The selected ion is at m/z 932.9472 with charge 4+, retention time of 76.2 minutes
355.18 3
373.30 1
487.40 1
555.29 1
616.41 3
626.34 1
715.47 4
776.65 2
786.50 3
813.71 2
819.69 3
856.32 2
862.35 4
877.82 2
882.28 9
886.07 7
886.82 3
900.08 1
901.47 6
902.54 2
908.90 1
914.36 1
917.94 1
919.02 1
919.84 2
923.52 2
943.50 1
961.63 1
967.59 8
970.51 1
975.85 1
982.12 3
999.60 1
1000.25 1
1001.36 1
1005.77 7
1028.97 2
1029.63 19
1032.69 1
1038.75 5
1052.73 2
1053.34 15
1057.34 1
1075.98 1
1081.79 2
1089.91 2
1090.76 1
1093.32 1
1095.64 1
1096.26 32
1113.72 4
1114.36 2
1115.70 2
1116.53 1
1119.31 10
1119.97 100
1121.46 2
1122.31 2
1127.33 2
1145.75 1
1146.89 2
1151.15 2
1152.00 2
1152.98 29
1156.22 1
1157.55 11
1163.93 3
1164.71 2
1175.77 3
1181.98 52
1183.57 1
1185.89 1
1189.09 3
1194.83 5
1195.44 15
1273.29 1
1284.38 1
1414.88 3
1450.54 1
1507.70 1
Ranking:
1. DASVAEAWLMAQEPYLHNHDYGDTLDAVENLIK: firm
Calculated mass: 3727.7464 Da
Error: +3.6 ppm
Intensity explained: 66%
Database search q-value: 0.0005
Stretches of unproven order: D1-A2, V4-A5, W8-M10, P14-L25, E29-L31, I32-K33
Fragment ions: 616.41 -> y5, 715.47 -> y6, 776.65 -> y20+++, 786.50 -> y7, 819.69 -> y21+++, 862.35 -> y22+++, 886.07 -> y23+++, 901.47 -> y8, 902.54 -> y8 isotope, 1029.63 -> y26+++, 1053.34 -> y27+++, 1096.26 -> y28+++, 1119.97 -> y29+++ or b30+++, 1152.98 -> y30+++, 1157.55 -> b31+++, 1181.98 -> y31+++, 1414.88 -> b25++

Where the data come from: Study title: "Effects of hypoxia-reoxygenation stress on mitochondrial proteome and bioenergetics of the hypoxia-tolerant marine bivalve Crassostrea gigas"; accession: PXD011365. The specimen is from Magallana gigas. The sample: material: gill mitochondria. Protein digestion was performed with trypsin. For these spectra the fragmentation method was CID. Fragment masses are of low resolution, good to about 0.5 m/z.